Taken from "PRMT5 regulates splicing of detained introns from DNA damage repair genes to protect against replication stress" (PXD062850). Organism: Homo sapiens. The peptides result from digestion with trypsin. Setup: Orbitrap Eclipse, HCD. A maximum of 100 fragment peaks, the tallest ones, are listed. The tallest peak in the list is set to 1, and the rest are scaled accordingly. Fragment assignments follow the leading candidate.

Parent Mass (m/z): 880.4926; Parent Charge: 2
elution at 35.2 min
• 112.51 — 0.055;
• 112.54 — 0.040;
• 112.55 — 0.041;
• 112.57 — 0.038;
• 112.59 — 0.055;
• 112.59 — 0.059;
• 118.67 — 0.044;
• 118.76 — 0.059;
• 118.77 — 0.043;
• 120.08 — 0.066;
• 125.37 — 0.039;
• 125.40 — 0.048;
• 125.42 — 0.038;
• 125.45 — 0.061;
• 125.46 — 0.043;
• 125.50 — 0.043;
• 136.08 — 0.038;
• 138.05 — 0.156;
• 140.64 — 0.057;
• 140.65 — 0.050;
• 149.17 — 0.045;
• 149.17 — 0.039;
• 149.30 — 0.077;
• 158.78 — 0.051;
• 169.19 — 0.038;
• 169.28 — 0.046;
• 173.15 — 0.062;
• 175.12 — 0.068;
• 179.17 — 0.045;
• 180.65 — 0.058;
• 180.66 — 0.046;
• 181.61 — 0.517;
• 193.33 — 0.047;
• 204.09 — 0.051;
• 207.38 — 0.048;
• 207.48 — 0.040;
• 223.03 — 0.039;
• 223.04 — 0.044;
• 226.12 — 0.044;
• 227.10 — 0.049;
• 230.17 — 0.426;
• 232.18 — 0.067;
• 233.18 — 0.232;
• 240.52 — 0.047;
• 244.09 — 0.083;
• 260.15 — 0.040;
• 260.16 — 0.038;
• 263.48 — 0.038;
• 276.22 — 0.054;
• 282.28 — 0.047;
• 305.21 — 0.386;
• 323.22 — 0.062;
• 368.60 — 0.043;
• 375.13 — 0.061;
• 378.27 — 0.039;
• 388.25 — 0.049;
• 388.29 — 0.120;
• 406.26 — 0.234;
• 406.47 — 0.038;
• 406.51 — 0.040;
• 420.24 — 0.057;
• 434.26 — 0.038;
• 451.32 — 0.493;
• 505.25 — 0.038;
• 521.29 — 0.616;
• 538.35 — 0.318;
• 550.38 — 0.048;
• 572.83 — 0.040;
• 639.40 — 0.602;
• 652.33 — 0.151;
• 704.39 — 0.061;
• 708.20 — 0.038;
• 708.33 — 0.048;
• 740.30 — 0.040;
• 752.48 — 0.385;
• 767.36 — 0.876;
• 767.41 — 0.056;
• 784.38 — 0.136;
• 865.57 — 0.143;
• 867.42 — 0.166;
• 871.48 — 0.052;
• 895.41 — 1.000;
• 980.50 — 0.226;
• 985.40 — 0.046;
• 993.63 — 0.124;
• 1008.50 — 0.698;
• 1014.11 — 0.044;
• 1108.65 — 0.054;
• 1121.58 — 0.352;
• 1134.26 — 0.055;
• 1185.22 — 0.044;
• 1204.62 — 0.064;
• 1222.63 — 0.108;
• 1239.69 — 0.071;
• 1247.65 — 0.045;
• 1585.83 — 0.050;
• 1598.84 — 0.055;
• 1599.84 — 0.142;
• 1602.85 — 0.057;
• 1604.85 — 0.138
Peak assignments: 895.41 [b5], 767.36 [b4], 1008.50 [b6], 521.29 [b2], 639.40 [y3], 451.32 [y1], 305.21 [whole tag], 752.48 [y4], 1121.58 [b7], 538.35 [y2], 406.26 [b1], 980.50 [a6], 867.42 [a5], 652.33 [b3], 865.57 [y5], 993.63 [y6], 1222.63 [b8], 244.09 [int. DQ], 1239.69 [y8], 1204.62 [b8-H2O], 375.13 [int. MDQ], 1108.65 [y7], 871.48 [p-H2O++], 378.27 [a1]
Sequence: (tmtpro)-TDMDQIITSK(tmtpro)
Confidence: firm
Modifications: a TMTpro tag on the N-terminus and a TMTpro tag on K10
Error: +1.3 ppm
Bond coverage: 9 of 9
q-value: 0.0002
Source protein: Protein Niban 2 (NIBAN2, Q96TA1)
Precursor neutral mass: 1758.971 Da